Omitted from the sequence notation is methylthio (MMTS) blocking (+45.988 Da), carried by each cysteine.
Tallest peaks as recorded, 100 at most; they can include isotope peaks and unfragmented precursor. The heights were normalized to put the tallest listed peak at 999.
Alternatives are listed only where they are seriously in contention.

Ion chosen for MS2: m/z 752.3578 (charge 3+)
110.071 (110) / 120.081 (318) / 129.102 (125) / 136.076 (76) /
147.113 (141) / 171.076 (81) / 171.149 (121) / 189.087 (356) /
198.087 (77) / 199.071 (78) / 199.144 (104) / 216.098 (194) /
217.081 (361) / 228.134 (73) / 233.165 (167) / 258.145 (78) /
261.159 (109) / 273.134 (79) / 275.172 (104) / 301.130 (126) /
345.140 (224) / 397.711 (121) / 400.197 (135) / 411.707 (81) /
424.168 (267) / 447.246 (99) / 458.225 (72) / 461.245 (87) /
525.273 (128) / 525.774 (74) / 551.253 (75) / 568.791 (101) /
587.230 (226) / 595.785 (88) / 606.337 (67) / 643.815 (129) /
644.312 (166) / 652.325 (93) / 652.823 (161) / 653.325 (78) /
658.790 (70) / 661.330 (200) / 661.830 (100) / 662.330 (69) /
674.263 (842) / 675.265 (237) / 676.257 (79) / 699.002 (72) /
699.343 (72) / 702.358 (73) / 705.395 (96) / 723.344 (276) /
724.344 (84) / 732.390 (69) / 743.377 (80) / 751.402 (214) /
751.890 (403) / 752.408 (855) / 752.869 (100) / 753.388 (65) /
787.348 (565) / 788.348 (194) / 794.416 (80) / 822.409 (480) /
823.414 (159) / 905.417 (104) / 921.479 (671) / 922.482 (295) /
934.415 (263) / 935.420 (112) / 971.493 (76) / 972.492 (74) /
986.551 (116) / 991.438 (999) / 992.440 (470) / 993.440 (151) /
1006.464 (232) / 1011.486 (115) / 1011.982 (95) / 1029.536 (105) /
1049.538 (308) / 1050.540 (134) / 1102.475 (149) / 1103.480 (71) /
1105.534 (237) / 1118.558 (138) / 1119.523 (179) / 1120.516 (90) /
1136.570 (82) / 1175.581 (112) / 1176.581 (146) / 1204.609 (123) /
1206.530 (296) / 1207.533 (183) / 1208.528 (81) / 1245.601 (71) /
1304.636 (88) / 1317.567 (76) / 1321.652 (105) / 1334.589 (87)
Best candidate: SEQLQHVVQSQGFISYCQK (confidence 99%)
PTMs: only the fixed ones | Elemental formula: C97H151N27O31S2 | Monoisotopic mass: 2254.0511 Da | Share of listed intensity explained: 69% | Backbone bonds with an ion: 16 of 18 | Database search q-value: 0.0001 | Measured neutral mass: 2254.052 Da
Annotated peaks: 110.07 imm(H), 120.08 imm(F), 129.10 y1-H2O, 136.08 imm(Y), 147.11 y1, 171.15 internal VV-CO, 189.09 a2, 198.09 internal QS-H2O, 199.07 b2-H2O, 199.14 internal VV, 216.10 internal QS, 217.08 b2, 228.13 internal VQ, 233.17 internal FI-CO, 258.15 y2-NH3, 261.16 internal FI, 275.17 y2, 345.14 b3, 411.71 b7++, 424.17 y3, 458.23 b4, 461.25 b8++, 525.27 b9++, 525.77 b9++ M+1, 568.79 b10++, 587.23 y4, 652.33 b12-H2O++, 658.79 y11-H2O++, 661.33 b12++, 661.83 b12++ M+1, 674.26 y5, 675.27 y5 M+1, 723.34 b6, 724.34 b6 M+1, 787.35 y6, 788.35 y6 M+1, 794.42 a7, 822.41 b7, 823.41 b7 M+1, 921.48 b8, 922.48 b8 M+1, 934.42 y7, 935.42 y7 M+1, 991.44 y8, 992.44 y8 M+1, 993.44 y8 M+2, 1011.49 y17-NH3++, 1011.98 y17-NH3++ M+1, 1049.54 b9, 1050.54 b9 M+1, 1102.48 y9-NH3, 1103.48 y9-NH3 M+1, 1118.56 b10-H2O, 1136.57 b10, 1206.53 y10, 1207.53 y10 M+1, 1208.53 y10 M+2, 1317.57 y11-NH3, 1321.65 b12, 1334.59 y11
Likely also present: NWVVTGADDMQIR/2 at m/z 752.86, with 301.13 b2, 400.20 b3, 662.33 y5, 905.42 y8, 1006.46 y9, 1105.53 y10

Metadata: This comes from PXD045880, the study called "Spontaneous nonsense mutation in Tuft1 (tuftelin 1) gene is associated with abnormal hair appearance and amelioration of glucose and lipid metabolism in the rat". The specimen is from Rattus norvegicus. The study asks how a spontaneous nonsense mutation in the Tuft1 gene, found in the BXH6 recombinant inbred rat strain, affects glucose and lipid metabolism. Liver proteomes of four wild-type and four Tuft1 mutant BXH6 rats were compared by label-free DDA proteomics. Sample details: strain: BXH6 recombinant inbred; material: liver; genotype: wild type. The digestion used trypsin. Which instrument and fragmentation? Orbitrap Exploris 480 and HCD.